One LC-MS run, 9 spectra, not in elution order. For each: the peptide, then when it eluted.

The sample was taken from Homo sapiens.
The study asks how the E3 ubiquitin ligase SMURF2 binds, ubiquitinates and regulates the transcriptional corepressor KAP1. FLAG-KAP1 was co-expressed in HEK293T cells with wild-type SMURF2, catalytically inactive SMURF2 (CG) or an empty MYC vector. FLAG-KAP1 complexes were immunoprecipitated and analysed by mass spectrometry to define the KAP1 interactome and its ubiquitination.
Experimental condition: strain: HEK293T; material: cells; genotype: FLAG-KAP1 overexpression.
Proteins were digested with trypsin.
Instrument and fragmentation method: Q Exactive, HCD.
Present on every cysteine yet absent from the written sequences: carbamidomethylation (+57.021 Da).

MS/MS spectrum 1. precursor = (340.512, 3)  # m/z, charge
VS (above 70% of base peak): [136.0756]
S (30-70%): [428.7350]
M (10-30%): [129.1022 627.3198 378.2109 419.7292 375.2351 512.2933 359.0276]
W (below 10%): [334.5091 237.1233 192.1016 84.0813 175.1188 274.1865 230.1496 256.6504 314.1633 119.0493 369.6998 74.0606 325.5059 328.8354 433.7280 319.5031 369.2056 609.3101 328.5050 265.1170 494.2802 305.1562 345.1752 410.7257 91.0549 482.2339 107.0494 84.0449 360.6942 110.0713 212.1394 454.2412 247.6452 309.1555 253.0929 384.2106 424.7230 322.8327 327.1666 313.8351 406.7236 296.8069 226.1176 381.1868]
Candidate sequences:
  YTKDHTVR	99%
What each peak is:
imm T: 74.0606
imm K-NH3: 84.0813
imm H: 110.0713
imm Y: 136.0756
y1: 175.1188
TK-H2O internal: 212.1394
TK internal: 230.1496
a2: 237.1233
y4-H2O 2+: 247.6452
DH internal: 253.0929
y4 2+: 256.6504
b2: 265.1170
y2: 274.1865
y5-H2O 2+: 305.1562
y5 2+: 314.1633
TKD-H2O internal: 327.1666
parent-H2O 3+: 334.5091
TKD internal: 345.1752
y6-H2O 2+: 369.2056
y6-NH3 2+: 369.6998
y3: 375.2351
y6 2+: 378.2109
KDH internal: 381.1868
y7-H2O 2+: 419.7292
y7 2+: 428.7350
TKDH internal: 482.2339
y4-H2O: 494.2802
y4: 512.2933
y5-H2O: 609.3101
y5: 627.3198
Elution time: 8.2 minutes

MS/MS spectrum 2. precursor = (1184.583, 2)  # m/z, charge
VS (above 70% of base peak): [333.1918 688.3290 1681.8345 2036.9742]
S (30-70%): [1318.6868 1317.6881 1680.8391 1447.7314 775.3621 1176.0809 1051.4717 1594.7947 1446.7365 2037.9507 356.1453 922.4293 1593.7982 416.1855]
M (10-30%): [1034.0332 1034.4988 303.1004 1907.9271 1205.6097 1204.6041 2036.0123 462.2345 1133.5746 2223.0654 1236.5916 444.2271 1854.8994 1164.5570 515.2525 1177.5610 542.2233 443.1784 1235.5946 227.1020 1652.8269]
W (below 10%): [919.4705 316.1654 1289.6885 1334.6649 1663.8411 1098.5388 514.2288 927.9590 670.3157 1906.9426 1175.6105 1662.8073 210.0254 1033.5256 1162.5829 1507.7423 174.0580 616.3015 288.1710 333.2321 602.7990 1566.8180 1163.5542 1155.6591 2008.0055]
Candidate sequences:
  (ac)-MELVTFRDVAIEFSPEEWK	99%
What each peak is:
b1: 174.0580
PE internal: 227.1020
b2: 303.1004
y2-NH3: 316.1654
y2: 333.1918
PEE internal: 356.1453
b3: 416.1855
SPEE internal: 443.1784
y3-H2O: 444.2271
y3: 462.2345
b4: 515.2525
PEEW internal: 542.2233
b10 2+: 602.7990
b5: 616.3015
y5-H2O: 670.3157
y5: 688.3290
y6: 775.3621
b7: 919.4705
y7: 922.4293
y17 2+: 1033.5256
b8: 1034.4988
y8: 1051.4717
b9: 1133.5746
y9: 1164.5570
b10: 1204.6041
b10 13C: 1205.6097
y10: 1235.5946
y10 13C: 1236.5916
a11: 1289.6885
b11: 1317.6881
b11 13C: 1318.6868
y11: 1334.6649
b12: 1446.7365
b12 13C: 1447.7314
b13: 1593.7982
b13 13C: 1594.7947
a14: 1652.8269
b14-H2O: 1662.8073
b14: 1680.8391
b14 13C: 1681.8345
Elution time: 72.9 minutes

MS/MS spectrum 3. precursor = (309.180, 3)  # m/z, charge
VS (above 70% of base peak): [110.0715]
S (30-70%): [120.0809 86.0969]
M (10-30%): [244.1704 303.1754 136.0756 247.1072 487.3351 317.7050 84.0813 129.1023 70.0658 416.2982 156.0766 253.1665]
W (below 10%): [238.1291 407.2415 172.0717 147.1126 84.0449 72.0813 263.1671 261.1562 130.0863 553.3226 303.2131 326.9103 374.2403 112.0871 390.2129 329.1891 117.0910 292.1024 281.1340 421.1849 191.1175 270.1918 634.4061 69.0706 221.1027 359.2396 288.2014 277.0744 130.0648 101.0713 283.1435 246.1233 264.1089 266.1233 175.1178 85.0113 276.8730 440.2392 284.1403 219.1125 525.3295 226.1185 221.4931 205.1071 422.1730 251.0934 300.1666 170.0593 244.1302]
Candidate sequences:
  QYFALRK	99%
What each peak is:
imm Q-NH3: 84.0449
imm K-NH3: 84.0813
imm L/I: 86.0969
a1: 101.0713
imm R-NH3: 112.0871
imm F: 120.0809
y1-H2O: 129.1023
y1-NH3: 130.0863
imm Y: 136.0756
y1: 147.1126
FA-CO internal: 191.1175
FA internal: 219.1125
y4 2+: 244.1704
LR internal: 270.1918
parent-H2O 3+: 303.1754
y2: 303.2131
y5 2+: 317.7050
b6 2+: 390.2129
y3: 416.2982
b3-H2O: 421.1849
b3-NH3: 422.1730
y4: 487.3351
y5: 634.4061
Elution time: 34.4 minutes

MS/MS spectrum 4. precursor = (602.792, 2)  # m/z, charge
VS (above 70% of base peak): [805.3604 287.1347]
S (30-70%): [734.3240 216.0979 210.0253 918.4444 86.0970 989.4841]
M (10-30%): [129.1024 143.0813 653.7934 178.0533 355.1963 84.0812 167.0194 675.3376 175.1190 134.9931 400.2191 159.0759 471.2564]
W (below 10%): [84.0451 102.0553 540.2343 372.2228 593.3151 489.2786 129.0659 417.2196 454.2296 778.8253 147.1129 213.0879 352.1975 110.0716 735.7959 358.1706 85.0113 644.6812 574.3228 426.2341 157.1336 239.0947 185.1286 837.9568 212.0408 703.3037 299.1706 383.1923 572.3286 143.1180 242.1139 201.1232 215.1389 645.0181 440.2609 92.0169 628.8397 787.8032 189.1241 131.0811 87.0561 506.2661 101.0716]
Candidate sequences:
  TNALAMGENQR	99%
What each peak is:
imm E-H2O: 84.0451
imm L/I: 86.0970
imm N: 87.0561
imm Q: 101.0716
imm E: 102.0553
AL-CO internal: 157.1336
y1: 175.1190
AL internal: 185.1286
b2: 216.0979
b3: 287.1347
NAL internal: 299.1706
a4: 372.2228
b4-NH3: 383.1923
b4: 400.2191
y3: 417.2196
b5-NH3: 454.2296
b5: 471.2564
y6: 734.3240
y7: 805.3604
y8: 918.4444
y9: 989.4841
Elution time: 31.1 minutes

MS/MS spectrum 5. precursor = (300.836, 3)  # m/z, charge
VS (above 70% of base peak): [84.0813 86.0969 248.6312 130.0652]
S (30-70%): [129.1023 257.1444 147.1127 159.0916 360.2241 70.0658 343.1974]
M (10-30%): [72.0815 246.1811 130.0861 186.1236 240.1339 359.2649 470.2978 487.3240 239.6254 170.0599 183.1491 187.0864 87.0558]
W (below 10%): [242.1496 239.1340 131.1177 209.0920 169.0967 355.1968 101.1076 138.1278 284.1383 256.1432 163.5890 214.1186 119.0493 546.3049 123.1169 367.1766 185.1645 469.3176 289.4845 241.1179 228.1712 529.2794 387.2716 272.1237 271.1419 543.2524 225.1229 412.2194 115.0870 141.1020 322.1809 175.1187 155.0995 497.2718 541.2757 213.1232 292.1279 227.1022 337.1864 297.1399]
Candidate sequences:
  KEPWNVK	99%
What each peak is:
imm P: 70.0658
imm V: 72.0815
imm K-NH3: 84.0813
imm N: 87.0558
a1: 101.1076
y1-H2O: 129.1023
y1-NH3: 130.0861
y1: 147.1127
imm W: 159.0916
b3-H2O 2+: 169.0967
y2-H2O: 228.1712
b2-H2O: 240.1339
b2-NH3: 241.1179
y2: 246.1811
b4 2+: 271.1419
y5 2+: 322.1809
b3-H2O: 337.1864
y3-NH3: 343.1974
b3: 355.1968
y3: 360.2241
y4-NH3: 529.2794
b4: 541.2757
y4: 546.3049
Elution time: 30.8 minutes

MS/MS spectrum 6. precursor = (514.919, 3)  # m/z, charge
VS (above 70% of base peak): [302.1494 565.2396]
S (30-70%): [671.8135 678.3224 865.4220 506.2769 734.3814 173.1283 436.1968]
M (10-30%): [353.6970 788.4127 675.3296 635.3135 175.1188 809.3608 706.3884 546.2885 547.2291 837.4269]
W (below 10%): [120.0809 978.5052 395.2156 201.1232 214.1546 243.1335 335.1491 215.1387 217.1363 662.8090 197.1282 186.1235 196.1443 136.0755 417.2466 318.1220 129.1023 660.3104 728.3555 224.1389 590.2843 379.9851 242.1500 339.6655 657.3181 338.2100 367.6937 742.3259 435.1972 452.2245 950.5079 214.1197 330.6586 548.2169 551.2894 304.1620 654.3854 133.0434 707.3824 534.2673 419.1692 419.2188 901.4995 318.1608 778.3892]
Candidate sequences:
  SLYRDVMLETCR	99%
What each peak is:
imm C(cam): 133.0434
imm Y: 136.0755
a2: 173.1283
y1: 175.1188
b2: 201.1232
LE-CO internal: 215.1387
LE internal: 243.1335
y2-NH3: 318.1220
b5 2+: 318.1608
y5-H2O 2+: 330.6586
y2: 335.1491
y5 2+: 339.6655
b6 2+: 367.6937
y3-NH3: 419.1692
YRD internal: 435.1972
y3: 436.1968
YRDV internal: 534.2673
y4-H2O: 547.2291
y4-NH3: 548.2169
y4: 565.2396
y9 2+: 590.2843
b5: 635.3135
y5-H2O: 660.3104
y10-H2O 2+: 662.8090
y10 2+: 671.8135
y5: 678.3224
a6: 706.3884
y11 2+: 728.3555
b6: 734.3814
y6: 809.3608
a7: 837.4269
b7: 865.4220
a8: 950.5079
b8: 978.5052
Elution time: 49.6 minutes

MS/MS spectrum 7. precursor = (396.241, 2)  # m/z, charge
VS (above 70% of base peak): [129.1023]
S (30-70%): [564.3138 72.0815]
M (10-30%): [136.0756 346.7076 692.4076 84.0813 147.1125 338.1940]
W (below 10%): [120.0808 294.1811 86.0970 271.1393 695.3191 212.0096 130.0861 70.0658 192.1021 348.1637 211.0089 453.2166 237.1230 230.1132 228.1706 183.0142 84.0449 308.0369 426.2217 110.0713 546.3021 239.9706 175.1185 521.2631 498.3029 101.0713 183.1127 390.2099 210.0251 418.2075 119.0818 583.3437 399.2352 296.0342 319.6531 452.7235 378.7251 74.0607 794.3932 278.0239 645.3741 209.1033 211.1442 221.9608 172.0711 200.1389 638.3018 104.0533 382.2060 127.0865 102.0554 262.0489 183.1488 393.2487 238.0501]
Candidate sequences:
  VKGNVFK	99%
What each peak is:
imm V: 72.0815
imm K-NH3: 84.0813
imm F: 120.0808
y1-H2O: 129.1023
y1-NH3: 130.0861
y1: 147.1125
GN internal: 172.0711
b2-NH3: 211.1442
b2: 228.1706
GNV internal: 271.1393
y2: 294.1811
y6-NH3 2+: 338.1940
y6 2+: 346.7076
b4-NH3: 382.2060
y3: 393.2487
b4: 399.2352
GNVF internal: 418.2075
b5: 498.3029
y5: 564.3138
b6: 645.3741
y6: 692.4076
Elution time: 17.7 minutes

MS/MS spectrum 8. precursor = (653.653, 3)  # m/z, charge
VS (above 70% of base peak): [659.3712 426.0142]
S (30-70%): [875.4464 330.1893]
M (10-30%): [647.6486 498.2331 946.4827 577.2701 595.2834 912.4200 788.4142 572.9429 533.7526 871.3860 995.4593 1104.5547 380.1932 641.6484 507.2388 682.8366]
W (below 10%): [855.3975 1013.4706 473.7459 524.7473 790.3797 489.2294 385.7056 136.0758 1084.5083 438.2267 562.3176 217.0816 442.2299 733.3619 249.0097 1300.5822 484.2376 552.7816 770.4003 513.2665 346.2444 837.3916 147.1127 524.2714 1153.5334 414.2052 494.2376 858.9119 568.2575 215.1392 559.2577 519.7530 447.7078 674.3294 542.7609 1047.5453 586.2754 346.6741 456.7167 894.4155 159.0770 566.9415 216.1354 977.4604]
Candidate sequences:
  ELHNTPYGTASEPSEKAK	99%
What each peak is:
imm Y: 136.0758
y1: 147.1127
GT internal: 159.0770
a2: 215.1392
SE internal: 217.0816
y6 2+: 330.1893
y3: 346.2444
b6 2+: 346.6741
b3: 380.1932
y7-H2O 2+: 385.7056
y8 2+: 438.2267
PSEK internal: 442.2299
b8-H2O 2+: 447.7078
b8 2+: 456.7167
y9 2+: 473.7459
b4: 494.2376
b9-H2O 2+: 498.2331
b9 2+: 507.2388
PSEKA internal: 513.2665
y10 2+: 524.2714
b10-H2O 2+: 533.7526
b10 2+: 542.7609
y11 2+: 552.7816
y5: 562.3176
y16 3+: 572.9429
b5-H2O: 577.2701
b11 2+: 586.2754
b5: 595.2834
parent-H2O 3+: 647.6486
y6: 659.3712
b6-H2O: 674.3294
y13 2+: 682.8366
y14 2+: 733.3619
y7-H2O: 770.4003
y7: 788.4142
y15 2+: 790.3797
b7-H2O: 837.3916
b7: 855.3975
y16 2+: 858.9119
y8: 875.4464
b8-H2O: 894.4155
b8: 912.4200
y9: 946.4827
b9-H2O: 995.4593
b9: 1013.4706
b10: 1084.5083
y11: 1104.5547
b11-H2O: 1153.5334
b12: 1300.5822
Elution time: 24.8 minutes

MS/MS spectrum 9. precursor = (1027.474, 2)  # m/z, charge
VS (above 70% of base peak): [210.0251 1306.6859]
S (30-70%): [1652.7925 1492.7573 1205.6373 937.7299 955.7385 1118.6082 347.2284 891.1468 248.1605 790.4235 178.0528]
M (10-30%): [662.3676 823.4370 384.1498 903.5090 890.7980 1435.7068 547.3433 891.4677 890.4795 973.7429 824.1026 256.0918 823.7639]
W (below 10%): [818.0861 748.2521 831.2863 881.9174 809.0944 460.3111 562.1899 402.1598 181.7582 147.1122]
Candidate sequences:
  DGTQCGETSSQIQDSIVTK	99%
What each peak is:
y1: 147.1122
y2: 248.1605
b3-H2O: 256.0918
y3: 347.2284
b4-H2O: 384.1498
b4: 402.1598
y4: 460.3111
y5: 547.3433
b5: 562.1899
y6: 662.3676
b7: 748.2521
y7: 790.4235
b8-H2O: 831.2863
y16-H2O 2+: 881.9174
y8: 903.5090
y10: 1118.6082
y11: 1205.6373
y12: 1306.6859
y13: 1435.7068
y14: 1492.7573
y15: 1652.7925
Elution time: 41.5 minutes